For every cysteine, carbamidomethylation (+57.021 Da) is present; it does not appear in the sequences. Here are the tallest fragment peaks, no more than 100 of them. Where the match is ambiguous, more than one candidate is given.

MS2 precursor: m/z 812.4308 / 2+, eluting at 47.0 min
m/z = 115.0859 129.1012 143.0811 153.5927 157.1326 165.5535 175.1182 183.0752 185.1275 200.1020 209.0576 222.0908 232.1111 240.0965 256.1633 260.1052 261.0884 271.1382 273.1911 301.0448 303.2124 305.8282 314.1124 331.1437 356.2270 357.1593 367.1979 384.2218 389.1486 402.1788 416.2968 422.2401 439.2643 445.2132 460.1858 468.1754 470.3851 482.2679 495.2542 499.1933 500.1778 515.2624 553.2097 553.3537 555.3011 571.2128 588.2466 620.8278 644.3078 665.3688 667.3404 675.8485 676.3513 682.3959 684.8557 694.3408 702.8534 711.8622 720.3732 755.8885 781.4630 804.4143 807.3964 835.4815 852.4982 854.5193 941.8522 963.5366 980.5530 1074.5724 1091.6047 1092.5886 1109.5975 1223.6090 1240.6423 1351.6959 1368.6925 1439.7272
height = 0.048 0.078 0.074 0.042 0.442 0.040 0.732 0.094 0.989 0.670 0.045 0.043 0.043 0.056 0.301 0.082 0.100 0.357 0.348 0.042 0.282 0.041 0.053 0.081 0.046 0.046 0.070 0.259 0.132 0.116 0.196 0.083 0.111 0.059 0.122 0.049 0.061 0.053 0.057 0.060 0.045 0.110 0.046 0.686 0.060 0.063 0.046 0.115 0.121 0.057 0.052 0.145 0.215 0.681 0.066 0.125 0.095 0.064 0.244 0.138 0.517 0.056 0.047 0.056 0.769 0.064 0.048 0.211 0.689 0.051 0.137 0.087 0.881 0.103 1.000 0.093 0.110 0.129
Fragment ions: internal AA-CO = 115.0859; internal AA = 143.0811; a2 = 157.1326; y1 = 175.1182; b2 = 185.1275; internal AQ = 200.1020; internal QM-CO = 232.1111; b3 = 256.1633; internal QM = 260.1052; internal ME = 261.0884; internal AAQ = 271.1382; y2 = 303.2124; internal AQM = 331.1437; a4 = 356.2270; b4-NH3 = 367.1979; b4 = 384.2218; internal QME = 389.1486; internal AAQM = 402.1788; y3 = 416.2968; internal AQME = 460.1858; y8-NH3²⁺ = 482.2679; b5 = 515.2624; y4 = 553.3537; y9²⁺ = 555.3011; y10²⁺ = 620.8278; b6 = 644.3078; y5-NH3 = 665.3688; y11-H2O²⁺ = 675.8485; y11-H2O²⁺ iso1 = 676.3513; y5 = 682.3959; y11²⁺ = 684.8557; y12-NH3²⁺ = 711.8622; y12²⁺ = 720.3732; y13²⁺ = 755.8885; y6 = 781.4630; y7-NH3 = 835.4815; y7 = 852.4982; y8-NH3 = 963.5366; y8 = 980.5530; y9-H2O = 1091.6047; y9-NH3 = 1092.5886; y9 = 1109.5975; y10-NH3 = 1223.6090; y10 = 1240.6423; y11 = 1368.6925; y12 = 1439.7272
Likeliest peptide: LAAQMEQAVEHLKR
Conf.: very strong, 99%
Runners-up: none close
PTMs: none
Calculated mass: 1622.8563 Da
Precursor mass error: -5.7 ppm
Organism: Nitrospira moscoviensis
Precursor neutral mass: 1622.847 Da
Order not shown by the fragments: none

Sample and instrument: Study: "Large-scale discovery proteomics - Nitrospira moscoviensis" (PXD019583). Species: Nitrospira moscoviensis. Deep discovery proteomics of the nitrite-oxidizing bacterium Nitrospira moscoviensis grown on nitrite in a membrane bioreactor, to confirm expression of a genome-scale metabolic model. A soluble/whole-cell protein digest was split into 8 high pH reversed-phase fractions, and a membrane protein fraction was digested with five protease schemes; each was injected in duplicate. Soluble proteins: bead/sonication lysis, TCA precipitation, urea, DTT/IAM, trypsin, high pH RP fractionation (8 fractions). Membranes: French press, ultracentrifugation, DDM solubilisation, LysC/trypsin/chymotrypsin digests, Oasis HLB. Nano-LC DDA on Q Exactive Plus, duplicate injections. Experimental condition: run type: fraction series; strain: M-1; genome: NZ_CP011801.1; material: cells; medium: NOB mineral salts medium with nitrite; setting: membrane bioreactor, steady state; extract: soluble protein fraction, high pH reversed-phase fractionated; fraction: high pH fraction 6. The sample was digested using trypsin.